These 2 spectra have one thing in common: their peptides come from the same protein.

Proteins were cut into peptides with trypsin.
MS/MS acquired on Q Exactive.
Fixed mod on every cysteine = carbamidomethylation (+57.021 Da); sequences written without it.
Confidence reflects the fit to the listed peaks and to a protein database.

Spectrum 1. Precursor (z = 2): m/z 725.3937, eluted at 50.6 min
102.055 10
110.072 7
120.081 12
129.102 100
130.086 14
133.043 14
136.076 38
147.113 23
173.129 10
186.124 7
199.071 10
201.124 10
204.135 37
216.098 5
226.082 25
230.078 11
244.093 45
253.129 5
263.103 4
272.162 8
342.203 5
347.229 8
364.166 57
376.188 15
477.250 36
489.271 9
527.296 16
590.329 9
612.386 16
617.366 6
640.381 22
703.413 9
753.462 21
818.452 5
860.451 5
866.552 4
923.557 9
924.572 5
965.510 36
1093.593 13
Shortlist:
* ENLKFDLILCGK, probability 0.99
Fragment ions:
147.11	y1
204.14	y2
364.17	y3
477.25	y4
590.33	y5
703.41	y6
818.45	y7
965.51	y8
244.09	b2
860.45	b7
129.10	y1-H2O
130.09	y1-NH3
186.12	y2-H2O
226.08	b2-H2O
102.06	a1
216.10	a2
263.10	int. FD
342.20	int. DLI
376.19	int. FDL
489.27	int. FDLI
120.08	imm(F)
133.04	imm(C(cam))
Another precursor seems to contribute: RIEQIILGYDTENNAVTVK/3 at m/z 726.06, with y3 347.23, b4 527.30, b5 640.38, b6 753.46, b7 866.55

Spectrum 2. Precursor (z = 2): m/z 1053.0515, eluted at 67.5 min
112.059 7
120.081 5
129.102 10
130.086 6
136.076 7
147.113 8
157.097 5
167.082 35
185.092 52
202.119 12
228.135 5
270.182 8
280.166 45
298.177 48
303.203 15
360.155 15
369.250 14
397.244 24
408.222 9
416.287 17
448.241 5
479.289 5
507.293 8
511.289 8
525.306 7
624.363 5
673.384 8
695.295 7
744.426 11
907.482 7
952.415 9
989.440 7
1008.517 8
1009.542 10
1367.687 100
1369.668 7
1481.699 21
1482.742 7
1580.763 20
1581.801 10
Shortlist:
* AGVPSIVNPFDTYAQEIGVK, probability 0.99
Fragment ions:
147.11	y1
303.20	y3
416.29	y4
673.38	y6
744.43	y7
907.48	y8
1008.52	y9
1367.69	y12
1481.70	y13
228.14	b3
525.31	b6
624.36	b7
129.10	y1-H2O
130.09	y1-NH3
507.29	b6-H2O
270.18	int. IGV
280.17	int. PSI-H2O
298.18	int. PSI
360.16	int. PFD
397.24	int. VPSI
511.29	int. PSIVN
120.08	imm(F)
136.08	imm(Y)

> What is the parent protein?
Electron transfer flavoproteinalpha/beta-subunit (TPE_1252, S5ZMC3, Treponema pedis).

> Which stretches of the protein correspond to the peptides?
AGVPSIVNPFDTYAQEIGVK (28-47), ENLKFDLILCGK (112-123).

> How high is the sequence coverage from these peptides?
The protein has 267 residues and they cover 32 of them (12%).